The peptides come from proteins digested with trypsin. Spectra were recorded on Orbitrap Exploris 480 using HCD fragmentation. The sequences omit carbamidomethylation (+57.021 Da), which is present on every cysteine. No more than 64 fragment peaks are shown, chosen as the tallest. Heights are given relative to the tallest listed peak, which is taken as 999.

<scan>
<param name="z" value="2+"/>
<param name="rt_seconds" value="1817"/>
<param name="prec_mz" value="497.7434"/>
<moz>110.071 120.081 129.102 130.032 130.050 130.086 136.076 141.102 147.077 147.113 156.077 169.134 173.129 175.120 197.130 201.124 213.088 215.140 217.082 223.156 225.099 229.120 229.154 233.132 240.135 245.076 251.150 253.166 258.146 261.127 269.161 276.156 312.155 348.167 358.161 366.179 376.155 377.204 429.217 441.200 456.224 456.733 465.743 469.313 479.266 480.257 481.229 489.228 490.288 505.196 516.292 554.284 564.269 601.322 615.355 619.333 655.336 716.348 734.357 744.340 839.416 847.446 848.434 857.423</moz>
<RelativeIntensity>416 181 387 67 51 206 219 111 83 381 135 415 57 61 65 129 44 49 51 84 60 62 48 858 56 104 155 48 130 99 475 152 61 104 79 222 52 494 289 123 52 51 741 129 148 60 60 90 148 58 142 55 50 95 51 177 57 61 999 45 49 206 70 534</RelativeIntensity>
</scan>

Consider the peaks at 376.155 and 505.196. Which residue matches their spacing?
Spacing 129.041 -> glutamate (E), residue mass 129.043.

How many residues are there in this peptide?
It contains 8 residues.

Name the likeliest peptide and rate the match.
M[Oxidation]IDEITEK [99%]

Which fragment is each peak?
147.11 = y1, 276.16 = y2, 377.20 = y3, 490.29 = y4, 619.33 = y5, 734.36 = y6, 847.45 = y7, 261.13 = b2, 376.16 = b3, 505.20 = b4, 129.10 = y1-H2O, 130.09 = y1-NH3, 258.15 = y2-H2O, 601.32 = y5-H2O, 716.35 = y6-H2O, 197.13 = b2-CH4SO, 312.16 = b3-CH4SO, 441.20 = b4-CH4SO, 554.28 = b5-CH4SO, 655.34 = b6-CH4SO, 233.13 = a2, 465.74 = prec-CH4SO 2+, 489.23 = prec-NH3 2+, 358.16 = int IDE

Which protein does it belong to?
BAG family molecular chaperone regulator 2 (bag2, A0A8M1PFF3), residues 119 to 126.

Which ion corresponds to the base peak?
The identity of the m/z 734.357 peak is y6: the last 6 residues (DEITEK), charge 1+.

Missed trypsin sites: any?
No missed sites.